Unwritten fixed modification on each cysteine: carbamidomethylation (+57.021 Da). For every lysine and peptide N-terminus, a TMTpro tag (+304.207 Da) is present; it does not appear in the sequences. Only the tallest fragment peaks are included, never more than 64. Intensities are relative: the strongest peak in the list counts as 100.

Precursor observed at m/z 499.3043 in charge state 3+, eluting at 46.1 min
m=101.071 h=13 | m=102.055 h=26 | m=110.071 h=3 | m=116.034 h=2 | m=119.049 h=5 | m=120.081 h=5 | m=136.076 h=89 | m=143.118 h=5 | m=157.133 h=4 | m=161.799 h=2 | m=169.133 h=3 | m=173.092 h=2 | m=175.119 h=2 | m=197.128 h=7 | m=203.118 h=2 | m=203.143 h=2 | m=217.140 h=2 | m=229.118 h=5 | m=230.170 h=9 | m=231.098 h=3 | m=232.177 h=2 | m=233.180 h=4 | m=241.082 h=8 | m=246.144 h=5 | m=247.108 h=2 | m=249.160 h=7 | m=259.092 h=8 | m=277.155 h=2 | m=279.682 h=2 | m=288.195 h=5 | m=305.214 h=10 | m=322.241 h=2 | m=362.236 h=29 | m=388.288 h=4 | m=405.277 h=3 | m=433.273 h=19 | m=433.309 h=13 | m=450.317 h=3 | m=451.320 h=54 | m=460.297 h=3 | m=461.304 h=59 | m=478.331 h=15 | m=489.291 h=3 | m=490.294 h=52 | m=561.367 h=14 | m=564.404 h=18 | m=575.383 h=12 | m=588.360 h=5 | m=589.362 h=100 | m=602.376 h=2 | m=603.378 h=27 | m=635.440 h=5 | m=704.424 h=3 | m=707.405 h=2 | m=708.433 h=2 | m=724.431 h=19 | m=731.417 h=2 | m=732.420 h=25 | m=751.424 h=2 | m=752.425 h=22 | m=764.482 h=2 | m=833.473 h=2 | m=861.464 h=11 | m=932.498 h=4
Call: QGIEEALK
Confidence in the match: 0.99
Alternatives: none
PTMs: only the fixed ones
Intensity explained: 38%
Cleavages seen: 7 of 7
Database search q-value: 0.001
Stretches of unproven order: none
Peak assignments:
ion	m/z
imm Q	101.071
imm E	102.055
cleaved tag	305.214
a1	405.277
b1	433.273
y1-H2O	433.309
y1	451.320
b2	490.294
y2	564.404
a3	575.383
b3	603.378
y3	635.440
a4	704.424
b4	732.420
y4	764.482
a5	833.473
b5	861.464
b6	932.498

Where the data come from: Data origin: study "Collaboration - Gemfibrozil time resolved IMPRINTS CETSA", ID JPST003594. The sample was obtained from Homo sapiens. Experimental condition: strain: PC3; fraction: 8. The digestion used trypsin. The instrument in this experiment was Q Exactive; ions were fragmented by HCD.